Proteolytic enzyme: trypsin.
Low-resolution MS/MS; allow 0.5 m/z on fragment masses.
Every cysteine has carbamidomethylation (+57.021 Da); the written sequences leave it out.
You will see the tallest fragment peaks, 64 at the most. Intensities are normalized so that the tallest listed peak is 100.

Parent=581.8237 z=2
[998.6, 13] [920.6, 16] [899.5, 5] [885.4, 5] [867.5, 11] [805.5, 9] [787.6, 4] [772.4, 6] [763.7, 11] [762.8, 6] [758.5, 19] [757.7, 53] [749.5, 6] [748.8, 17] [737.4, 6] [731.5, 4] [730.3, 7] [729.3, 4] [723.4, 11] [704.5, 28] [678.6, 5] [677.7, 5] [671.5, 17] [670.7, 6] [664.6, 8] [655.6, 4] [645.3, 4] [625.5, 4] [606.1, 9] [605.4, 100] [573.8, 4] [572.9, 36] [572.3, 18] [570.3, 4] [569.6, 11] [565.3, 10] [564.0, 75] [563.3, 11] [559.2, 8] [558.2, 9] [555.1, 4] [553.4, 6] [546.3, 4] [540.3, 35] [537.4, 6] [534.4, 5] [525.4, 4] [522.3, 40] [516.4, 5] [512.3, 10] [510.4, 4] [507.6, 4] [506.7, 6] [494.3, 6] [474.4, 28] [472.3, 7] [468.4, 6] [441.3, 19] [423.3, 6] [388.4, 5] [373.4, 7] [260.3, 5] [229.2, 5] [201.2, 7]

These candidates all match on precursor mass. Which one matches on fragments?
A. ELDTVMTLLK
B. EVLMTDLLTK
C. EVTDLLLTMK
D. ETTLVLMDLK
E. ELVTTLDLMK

Option A: ELDTVMTLLK. The b and y ion matches total 8 for A, 3 for B, 5 for C, 2 for D and 4 for E.

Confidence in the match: 99%
Peak assignments:
mz,ion
260.3,y2
373.4,y3
474.4,y4
605.4,y5
704.5,y6
805.5,y7
920.6,y8
558.2,b5
787.6,y7-H2O
441.3,b4-H2O
540.3,b5-H2O
671.5,b6-H2O
772.4,b7-H2O
885.4,b8-H2O
998.6,b9-H2O
572.9,precursor-H2O^2